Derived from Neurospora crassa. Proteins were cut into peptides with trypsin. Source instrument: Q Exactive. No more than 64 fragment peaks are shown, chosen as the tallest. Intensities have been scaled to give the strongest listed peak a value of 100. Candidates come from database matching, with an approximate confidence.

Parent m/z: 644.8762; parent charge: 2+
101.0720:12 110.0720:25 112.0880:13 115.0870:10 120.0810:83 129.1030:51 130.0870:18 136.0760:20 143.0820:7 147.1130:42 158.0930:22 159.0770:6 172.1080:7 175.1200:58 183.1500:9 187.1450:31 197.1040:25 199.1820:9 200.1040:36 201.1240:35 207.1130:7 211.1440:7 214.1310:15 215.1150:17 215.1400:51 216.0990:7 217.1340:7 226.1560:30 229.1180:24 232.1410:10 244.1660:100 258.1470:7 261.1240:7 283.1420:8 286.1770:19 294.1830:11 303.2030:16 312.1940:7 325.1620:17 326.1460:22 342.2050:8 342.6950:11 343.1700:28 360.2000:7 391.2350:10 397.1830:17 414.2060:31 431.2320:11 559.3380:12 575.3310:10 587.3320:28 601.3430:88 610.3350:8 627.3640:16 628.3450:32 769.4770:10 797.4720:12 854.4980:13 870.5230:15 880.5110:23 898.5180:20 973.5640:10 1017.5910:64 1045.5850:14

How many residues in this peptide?
A total of 11 residues.

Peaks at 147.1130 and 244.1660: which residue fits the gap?
Observed 97.0530, residue mass 97.0528, matched to proline (P).

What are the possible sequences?
GRPYLPLTFPK - 0.99

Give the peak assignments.
y(2) = 244.17, imm(F) = 120.08, a(9) = 1017.59, y(1)-H2O = 129.10, y(1) = 147.11, y(2)-H2O = 226.16, b(5) = 587.33, b(2)-NH3 = 197.10, b(8)-H2O = 880.51, b(8) = 898.52, imm(Y) = 136.08, y(1)-NH3 = 130.09, a(8) = 870.52, b(2) = 214.13, b(9) = 1045.59, imm(R-NH3) = 112.09, b(7) = 797.47, a(5) = 559.34, b(6)^2+ = 342.70, y(5)-H2O^2+ = 294.18, a(7) = 769.48, y(3) = 391.24, int. PLT = 312.19

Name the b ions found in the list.
b2, b5, b6, b7, b8 and b9.

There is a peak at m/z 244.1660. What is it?
The ion at m/z 244.1660 is y(2), corresponding to the last 2 residues (PK), charge 1+.